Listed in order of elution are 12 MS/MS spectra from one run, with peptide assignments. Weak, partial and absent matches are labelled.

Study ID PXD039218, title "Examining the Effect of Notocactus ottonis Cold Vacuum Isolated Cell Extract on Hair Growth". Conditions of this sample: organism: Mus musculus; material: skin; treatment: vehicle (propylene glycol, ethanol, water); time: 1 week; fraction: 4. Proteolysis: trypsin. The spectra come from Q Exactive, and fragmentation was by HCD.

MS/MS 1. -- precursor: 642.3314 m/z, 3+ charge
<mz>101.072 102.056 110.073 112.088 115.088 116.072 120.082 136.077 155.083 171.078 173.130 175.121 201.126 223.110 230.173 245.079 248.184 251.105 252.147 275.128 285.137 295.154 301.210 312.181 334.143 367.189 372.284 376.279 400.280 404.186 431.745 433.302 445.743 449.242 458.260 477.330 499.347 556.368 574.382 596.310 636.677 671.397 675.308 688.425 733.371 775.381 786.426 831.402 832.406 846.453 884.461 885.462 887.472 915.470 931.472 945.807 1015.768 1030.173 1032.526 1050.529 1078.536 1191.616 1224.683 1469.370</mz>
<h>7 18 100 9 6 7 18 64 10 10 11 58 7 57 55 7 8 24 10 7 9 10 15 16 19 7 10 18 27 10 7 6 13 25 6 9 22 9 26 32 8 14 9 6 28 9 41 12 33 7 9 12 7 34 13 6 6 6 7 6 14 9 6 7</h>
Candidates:
1. [TMT6plex]-AVVGDDEYLHFHHR selected as M+1, very strong
Calculated mass: 1922.9590 Da | Explained intensity: 61% | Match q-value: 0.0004
Annotation:
175.121	y1 +R
312.181	y2 +H
449.242	y3 +H
596.310	y4 +F
733.371	y5 +H
367.189	y5++
846.453	y6 +L
301.210	b1 +[TMT6plex]-A
400.280	b2 +V
499.347	b3 +V
556.368	b4 +G
671.397	b5 +D
786.426	b6 +D
915.470	b7 +E
1078.536	b8 +Y
1191.616	b9 +L
295.154	y2-NH3
372.284	a2
887.472	a7
245.079	int(DE)
275.128	int(HH)
285.137	int(HF)
102.056	immonium E
110.073	immonium H
112.088	immonium R-NH3
120.082	immonium F
136.077	immonium Y
230.173	tag ion

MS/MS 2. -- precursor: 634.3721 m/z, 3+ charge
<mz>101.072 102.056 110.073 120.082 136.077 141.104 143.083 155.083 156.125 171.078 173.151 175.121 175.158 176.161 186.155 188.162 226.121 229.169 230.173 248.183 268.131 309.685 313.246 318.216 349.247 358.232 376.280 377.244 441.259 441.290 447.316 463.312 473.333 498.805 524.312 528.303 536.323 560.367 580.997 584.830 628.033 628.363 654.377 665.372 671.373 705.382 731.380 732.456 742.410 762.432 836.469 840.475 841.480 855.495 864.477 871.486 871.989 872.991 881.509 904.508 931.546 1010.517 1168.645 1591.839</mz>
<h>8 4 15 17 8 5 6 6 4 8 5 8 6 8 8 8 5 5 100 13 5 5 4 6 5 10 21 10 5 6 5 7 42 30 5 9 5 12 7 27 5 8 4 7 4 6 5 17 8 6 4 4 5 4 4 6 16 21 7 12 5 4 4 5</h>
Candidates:
1. [TMT6plex]-FFK[TMT6plex]N[Deamidated]GDTASPK[TMT6plex] selected as M+1, strong
Calculated mass: 1899.0710 Da | Explained intensity: 52%
Annotation:
376.280	y1 +K[TMT6plex]
473.333	y2 +P
560.367	y3 +S
732.456	y5 +TA
904.508	y7 +GD
762.432	y10++ +FK[TMT6plex]N[Deamidated]
377.244	b1 +[TMT6plex]-F
524.312	b2 +F
441.290	b3++ +K[TMT6plex]
498.805	b4++ +N[Deamidated]
1168.645	b6 +GD
584.830	b6++
705.382	b9-H2O++
349.247	a1
628.033	prec-H2O+++
628.363	prec-NH3+++
120.082	immonium F
230.173	tag ion

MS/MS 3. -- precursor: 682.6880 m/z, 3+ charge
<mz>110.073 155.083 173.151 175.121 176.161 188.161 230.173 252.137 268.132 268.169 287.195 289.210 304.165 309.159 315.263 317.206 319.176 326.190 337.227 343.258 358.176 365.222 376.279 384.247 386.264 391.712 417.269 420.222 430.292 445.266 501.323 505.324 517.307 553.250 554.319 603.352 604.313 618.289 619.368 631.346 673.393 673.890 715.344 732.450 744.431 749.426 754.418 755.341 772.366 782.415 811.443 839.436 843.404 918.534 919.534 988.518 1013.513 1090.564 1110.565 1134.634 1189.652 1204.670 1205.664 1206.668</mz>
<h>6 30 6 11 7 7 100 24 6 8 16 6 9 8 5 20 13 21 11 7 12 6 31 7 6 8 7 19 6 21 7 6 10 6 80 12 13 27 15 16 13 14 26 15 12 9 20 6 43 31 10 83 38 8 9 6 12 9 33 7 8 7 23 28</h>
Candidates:
1. [TMT6plex]-GPP[Oxidation]GPMGPPGLAGPP[Oxidation]GESGR, moderate
Annotation:
175.121	y1 +R
319.176	y3 +SG
618.289	y6 +P[Oxidation]GE
715.344	y7 +P
358.176	y7++
772.366	y8 +G
843.404	y9 +A
1013.513	y11 +GL
1110.565	y12 +P
604.313	y13++ +P
287.195	b1 +[TMT6plex]-G
384.247	b2 +P
554.319	b4 +P[Oxidation]G
782.415	b6 +PM
839.436	b7 +G
1090.564	b10 +PPG
755.341	y8-NH3
754.418	a6
811.443	a7
155.083	int(GP)
252.137	int(GPP)
268.132	int(PP[Oxidation]G)
268.169	int(PGL)
309.159	int(GPPG)
365.222	int(PPGL)
553.250	int(PP[Oxidation]GPMG)
230.173	tag ion

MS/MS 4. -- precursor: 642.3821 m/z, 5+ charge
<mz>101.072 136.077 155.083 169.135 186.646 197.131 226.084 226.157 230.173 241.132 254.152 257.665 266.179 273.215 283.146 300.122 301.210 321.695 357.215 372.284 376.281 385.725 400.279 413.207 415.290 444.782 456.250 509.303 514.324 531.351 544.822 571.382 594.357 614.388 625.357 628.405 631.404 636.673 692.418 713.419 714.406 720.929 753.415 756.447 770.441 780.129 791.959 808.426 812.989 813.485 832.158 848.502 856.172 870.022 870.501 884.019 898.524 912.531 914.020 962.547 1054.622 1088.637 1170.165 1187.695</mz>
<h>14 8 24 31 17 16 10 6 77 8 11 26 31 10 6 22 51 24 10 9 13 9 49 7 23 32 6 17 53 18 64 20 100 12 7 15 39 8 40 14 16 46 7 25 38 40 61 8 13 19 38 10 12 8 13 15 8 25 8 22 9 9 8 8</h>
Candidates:
1. [TMT6plex]-AVNQAGVGK[TMT6plex]PSDLAGPVVAETRPGTK[TMT6plex] selected as M+1, very strong
Calculated mass: 3205.8391 Da | Explained intensity: 81% | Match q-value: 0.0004
Annotation:
376.281	y1 +K[TMT6plex]
631.404	y4 +PGT
444.782	y6++ +TR
509.303	y7++ +E
1088.637	y8 +A
544.822	y8++
1187.695	y9 +V
594.357	y9++
692.418	y11++ +PV
720.929	y12++ +G
756.447	y13++ +A
812.989	y14++ +L
870.501	y15++ +D
914.020	y16++ +S
962.547	y17++ +P
780.129	y19+++ +GK[TMT6plex]
832.158	y21+++ +GV
898.524	y23+++ +QA
301.210	b1 +[TMT6plex]-A
400.279	b2 +V
514.324	b3 +N
713.419	b5 +QA
770.441	b6 +G
791.959	b12++
848.502	b13++ +L
884.019	b14++ +A
912.531	b15++ +G
625.357	b4-NH3
753.415	b6-NH3
273.215	a1
372.284	a2
155.083	int(GP)
169.135	int(PV-CO)
197.131	int(PV)
254.152	int(GPV)
300.122	int(PSD)
413.207	int(PSDL)
415.290	int(GK[TMT6plex])
571.382	int(GVGK[TMT6plex])
101.072	immonium Q
230.173	tag ion
813.485	y14++ isotope

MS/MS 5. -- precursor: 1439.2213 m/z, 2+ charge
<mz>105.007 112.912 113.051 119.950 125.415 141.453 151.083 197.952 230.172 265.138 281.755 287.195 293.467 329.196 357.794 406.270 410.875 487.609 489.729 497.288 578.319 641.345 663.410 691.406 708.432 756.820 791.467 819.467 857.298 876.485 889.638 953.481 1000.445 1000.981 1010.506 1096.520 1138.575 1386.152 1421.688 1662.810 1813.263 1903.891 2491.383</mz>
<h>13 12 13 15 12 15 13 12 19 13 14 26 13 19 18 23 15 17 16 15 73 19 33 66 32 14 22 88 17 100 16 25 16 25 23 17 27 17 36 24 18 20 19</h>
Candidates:
1. [TMT6plex]-GFSGLQGPPGSPGSPGEQGPSGASGPAGPR selected as M+1, strong
Calculated mass: 2875.4052 Da | Explained intensity: 64% | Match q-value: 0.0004
Annotation:
329.196	y3 +GPR
497.288	y5 +PA
641.345	y7 +SG
953.481	y11
1010.506	y12 +G
1138.575	y13 +Q
1421.688	y16 +PGE
1662.810	y19 +PGS
1903.891	y22 +PGS
1000.981	y23++ +P
287.195	b1 +[TMT6plex]-G
578.319	b4 +FSG
691.406	b5 +L
819.467	b6 +Q
876.485	b7 +G
406.270	a2
663.410	a5
791.467	a6
230.172	tag ion

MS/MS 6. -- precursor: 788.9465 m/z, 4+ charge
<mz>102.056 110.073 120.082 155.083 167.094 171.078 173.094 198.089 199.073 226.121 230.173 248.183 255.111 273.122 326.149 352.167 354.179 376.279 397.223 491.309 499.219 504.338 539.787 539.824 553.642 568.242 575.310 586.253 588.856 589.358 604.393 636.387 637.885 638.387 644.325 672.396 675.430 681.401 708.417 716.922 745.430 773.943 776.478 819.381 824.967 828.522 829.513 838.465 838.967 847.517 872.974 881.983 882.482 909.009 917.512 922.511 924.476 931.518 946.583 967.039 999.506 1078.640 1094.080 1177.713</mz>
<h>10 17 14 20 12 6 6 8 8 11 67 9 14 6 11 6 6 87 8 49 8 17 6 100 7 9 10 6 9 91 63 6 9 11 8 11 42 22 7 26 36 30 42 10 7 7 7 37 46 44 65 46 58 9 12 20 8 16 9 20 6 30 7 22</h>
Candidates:
1. [TMT6plex]-TK[TMT6plex]FQDVPSAGGESVAGGGTVATALDK[TMT6plex] selected as M+2, very strong
Calculated mass: 3149.7177 Da | Explained intensity: 82% | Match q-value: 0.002
Annotation:
376.279	y1 +K[TMT6plex]
491.309	y2 +D
604.393	y3 +L
675.430	y4 +A
776.478	y5 +T
847.517	y6 +A
946.583	y7 +V
1078.640	b5
539.824	b5++
1177.713	b6 +V
589.358	b6++
637.885	b7++ +P
681.401	b8++ +S
716.922	b9++ +A
745.430	b10++ +G
773.943	b11++ +G
838.465	b12++ +E
881.983	b13++ +S
931.518	b14++ +V
967.039	b15++ +A
829.513	y6-H2O
672.396	b8-H2O++
872.974	b13-H2O++
922.511	b14-H2O++
1094.080	b19-H2O++
155.083	int(AT-H2O)
173.094	int(AT)
273.122	int(SAGG)
499.219	int(PSAGGE)
102.056	immonium E
120.082	immonium F
230.173	tag ion
638.387	b7++ isotope
838.967	b12++ isotope
882.482	b13++ isotope

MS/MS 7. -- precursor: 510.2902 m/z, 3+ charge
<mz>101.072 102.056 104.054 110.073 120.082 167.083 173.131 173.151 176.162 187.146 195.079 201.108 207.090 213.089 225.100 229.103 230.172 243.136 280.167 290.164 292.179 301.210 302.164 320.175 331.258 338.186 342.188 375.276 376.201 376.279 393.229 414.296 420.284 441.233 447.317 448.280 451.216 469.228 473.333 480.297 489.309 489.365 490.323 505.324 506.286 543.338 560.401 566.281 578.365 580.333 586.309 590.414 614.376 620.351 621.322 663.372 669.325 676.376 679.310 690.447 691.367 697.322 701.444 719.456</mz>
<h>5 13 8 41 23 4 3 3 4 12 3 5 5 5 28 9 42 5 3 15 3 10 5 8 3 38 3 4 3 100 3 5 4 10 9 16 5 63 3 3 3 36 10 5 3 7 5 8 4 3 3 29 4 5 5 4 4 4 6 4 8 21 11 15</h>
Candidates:
1. HSLMPMLETLK[TMT6plex], very strong
Calculated mass: 1527.8356 Da | Explained intensity: 69% | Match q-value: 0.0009
Annotation:
376.279	y1 +K[TMT6plex]
489.365	y2 +L
590.414	y3 +T
719.456	y4 +E
225.100	b2 +HS
338.186	b3 +L
469.228	b4 +M
566.281	b5 +P
697.322	b6 +M
701.444	y4-H2O
207.090	b2-H2O
320.175	b3-H2O
451.216	b4-H2O
679.310	b6-H2O
441.233	a4
669.325	a6
201.108	int(MP-CO)
229.103	int(MP)
243.136	int(LE)
342.188	int(LMP)
102.056	immonium E
104.054	immonium M
110.073	immonium H
230.172	tag ion

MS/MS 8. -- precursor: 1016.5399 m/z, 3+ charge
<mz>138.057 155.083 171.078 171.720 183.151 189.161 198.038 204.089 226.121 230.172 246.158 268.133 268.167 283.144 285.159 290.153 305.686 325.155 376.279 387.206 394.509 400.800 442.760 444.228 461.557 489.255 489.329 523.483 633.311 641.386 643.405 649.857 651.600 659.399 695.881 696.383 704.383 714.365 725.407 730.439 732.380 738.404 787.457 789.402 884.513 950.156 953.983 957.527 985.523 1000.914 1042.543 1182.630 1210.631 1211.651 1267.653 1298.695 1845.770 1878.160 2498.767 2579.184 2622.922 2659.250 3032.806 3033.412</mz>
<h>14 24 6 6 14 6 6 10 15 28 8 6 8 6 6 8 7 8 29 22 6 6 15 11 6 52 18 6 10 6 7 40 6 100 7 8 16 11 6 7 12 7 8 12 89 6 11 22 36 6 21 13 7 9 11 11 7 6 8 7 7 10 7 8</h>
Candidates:
1. [TMT6plex]-GSDGSVGPVGPAGPIGSAGPP[Oxidation]GFPGAP[Oxidation]GP[Oxidation]K[TMT6plex], moderate
Annotation:
376.279	y1 +K[TMT6plex]
489.329	y2 +P[Oxidation]
659.399	y4 +P[Oxidation]G
730.439	y5 +A
787.457	y6 +G
884.513	y7 +P
442.760	y7++
1298.695	y11
649.857	y11++
489.255	b3 +[TMT6plex]-GSD
633.311	b5 +GS
732.380	b6 +V
789.402	b7 +G
985.523	b9 +PV
1042.543	b10 +G
1210.631	b12 +PA
1267.653	b13 +G
641.386	y4-H2O
714.365	b6-H2O
704.383	a6
957.527	a9
155.083	int(GP)
171.078	int(P[Oxidation]G)
226.121	int(GPA)
268.133	int(GPP[Oxidation])
268.167	int(GPI)
283.144	int(GPAG)
325.155	int(GPP[Oxidation]G)
230.172	tag ion

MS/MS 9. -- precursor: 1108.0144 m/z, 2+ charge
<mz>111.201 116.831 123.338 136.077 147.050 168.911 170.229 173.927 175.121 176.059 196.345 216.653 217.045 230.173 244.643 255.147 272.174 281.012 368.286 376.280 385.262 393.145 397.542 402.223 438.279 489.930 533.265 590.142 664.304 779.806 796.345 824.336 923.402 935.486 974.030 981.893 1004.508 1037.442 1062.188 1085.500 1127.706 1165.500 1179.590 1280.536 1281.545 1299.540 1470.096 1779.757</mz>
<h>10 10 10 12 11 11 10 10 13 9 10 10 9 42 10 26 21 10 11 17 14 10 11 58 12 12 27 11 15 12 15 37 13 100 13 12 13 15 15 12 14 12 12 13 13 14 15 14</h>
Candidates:
1. [TMT6plex]-GDMMC[Carbamidomethyl]VNQN[Deamidated]GGYLC[Carbamidomethyl]IPR, strong
Calculated mass: 2213.9893 Da | Explained intensity: 57%
Annotation:
175.121	y1 +R
272.174	y2 +P
385.262	y3 +I
935.486	y8
402.223	b2 +[TMT6plex]-GD
533.265	b3 +M
664.304	b4 +M
824.336	b5 +C[Carbamidomethyl]
923.402	b6 +V
1037.442	b7 +N
1165.500	b8 +Q
1280.536	b9 +N[Deamidated]
255.147	y2-NH3
796.345	a5
393.145	int(N[Deamidated]GGY)
136.077	immonium Y
230.173	tag ion
1281.545	b9 isotope

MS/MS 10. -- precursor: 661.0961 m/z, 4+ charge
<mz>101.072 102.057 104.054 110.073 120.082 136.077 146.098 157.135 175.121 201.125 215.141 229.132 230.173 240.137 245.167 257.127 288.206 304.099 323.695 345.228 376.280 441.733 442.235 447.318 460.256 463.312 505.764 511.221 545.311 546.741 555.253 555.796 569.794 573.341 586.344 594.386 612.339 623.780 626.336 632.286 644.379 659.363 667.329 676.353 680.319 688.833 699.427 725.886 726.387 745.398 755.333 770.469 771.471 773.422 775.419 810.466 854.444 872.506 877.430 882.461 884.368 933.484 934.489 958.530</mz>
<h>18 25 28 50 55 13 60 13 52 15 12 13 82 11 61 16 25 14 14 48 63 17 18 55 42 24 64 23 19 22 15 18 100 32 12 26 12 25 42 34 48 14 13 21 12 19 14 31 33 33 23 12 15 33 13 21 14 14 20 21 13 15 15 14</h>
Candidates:
1. [TMT6plex]-DGETIHQQLAQMGDLEAIDVAR selected as M+2, very strong
Calculated mass: 2638.3224 Da | Explained intensity: 49% | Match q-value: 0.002
Annotation:
175.121	y1 +R
345.228	y3 +VA
460.256	y4 +D
573.341	y5 +I
644.379	y6 +A
773.422	y7 +E
745.398	b5
882.461	b6 +H
441.733	b6++
505.764	b7++ +Q
569.794	b8++ +Q
626.336	b9++ +L
725.886	b11++ +AQ
877.430	b14++ +MGD
229.132	y2-NH3
304.099	int(MGD)
101.072	immonium Q
102.057	immonium E
104.054	immonium M
110.073	immonium H
230.173	tag ion
442.235	b6++ isotope
726.387	b11++ isotope

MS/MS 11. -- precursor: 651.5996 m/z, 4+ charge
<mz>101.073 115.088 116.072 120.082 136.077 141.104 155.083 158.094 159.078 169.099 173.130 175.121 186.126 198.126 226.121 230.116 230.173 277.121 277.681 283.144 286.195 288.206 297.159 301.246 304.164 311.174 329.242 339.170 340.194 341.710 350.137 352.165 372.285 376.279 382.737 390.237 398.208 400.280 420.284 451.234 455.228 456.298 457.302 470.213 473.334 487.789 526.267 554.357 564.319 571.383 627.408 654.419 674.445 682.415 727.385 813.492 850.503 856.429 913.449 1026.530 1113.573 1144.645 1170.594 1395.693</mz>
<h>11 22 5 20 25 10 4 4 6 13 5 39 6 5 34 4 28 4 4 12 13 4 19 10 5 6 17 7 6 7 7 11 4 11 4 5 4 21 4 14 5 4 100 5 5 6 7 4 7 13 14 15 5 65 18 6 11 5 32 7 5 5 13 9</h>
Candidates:
1. [TMT6plex]-VAGPQPAQTGAPQGSLGEYLFER selected as M+1, very strong
Calculated mass: 2601.3390 Da | Explained intensity: 77% | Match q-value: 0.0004
Annotation:
175.121	y1 +R
304.164	y2 +E
451.234	y3 +F
226.121	y3++
564.319	y4 +L
727.385	y5 +Y
856.429	y6 +E
913.449	y7 +G
1026.530	y8 +L
1113.573	y9 +S
1170.594	y10 +G
1395.693	y12 +PQ
329.242	b1 +[TMT6plex]-V
400.280	b2 +A
457.302	b3 +G
554.357	b4 +P
682.415	b5 +Q
850.503	b7 +PA
158.094	y1-NH3
301.246	a1
372.285	a2
654.419	a5
141.104	int(PA-CO)
155.083	int(GP)
159.078	int(TG)
169.099	int(PA)
230.116	int(QT)
277.121	int(FE)
283.144	int(GPQ)
297.159	int(QPA)
350.137	int(GEY)
398.208	int(PAQT)
455.228	int(PAQTG)
526.267	int(PAQTGA)
101.073	immonium Q
120.082	immonium F
136.077	immonium Y
230.173	tag ion

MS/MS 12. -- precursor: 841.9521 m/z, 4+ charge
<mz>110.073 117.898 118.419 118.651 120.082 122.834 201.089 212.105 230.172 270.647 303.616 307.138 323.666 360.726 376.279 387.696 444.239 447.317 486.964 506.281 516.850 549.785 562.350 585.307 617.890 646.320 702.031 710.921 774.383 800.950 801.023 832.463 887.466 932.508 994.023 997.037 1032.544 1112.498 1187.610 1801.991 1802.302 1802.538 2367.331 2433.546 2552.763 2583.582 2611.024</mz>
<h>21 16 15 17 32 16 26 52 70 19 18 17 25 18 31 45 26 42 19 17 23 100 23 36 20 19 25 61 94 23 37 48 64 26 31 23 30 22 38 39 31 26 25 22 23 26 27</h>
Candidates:
1. [TMT6plex]-QC[Carbamidomethyl]QQLQTAIAEAEQN[Deamidated]GEMALK[TMT6plex]DAK[TMT6plex] selected as M+1, strong
Calculated mass: 3362.7419 Da | Explained intensity: 41%
Annotation:
376.279	y1 +K[TMT6plex]
447.317	y2 +A
562.350	y3 +D
516.850	y5++ +LK[TMT6plex]
617.890	y7++ +MA
710.921	y9++ +GE
832.463	y11++ +QN[Deamidated]
932.508	y13++ +AE
997.037	y14++ +E
1032.544	y15++ +A
646.320	b3 +[TMT6plex]-QC[Carbamidomethyl]Q
774.383	b4 +Q
887.466	b5 +L
1187.610	b8 +QTA
230.172	tag ion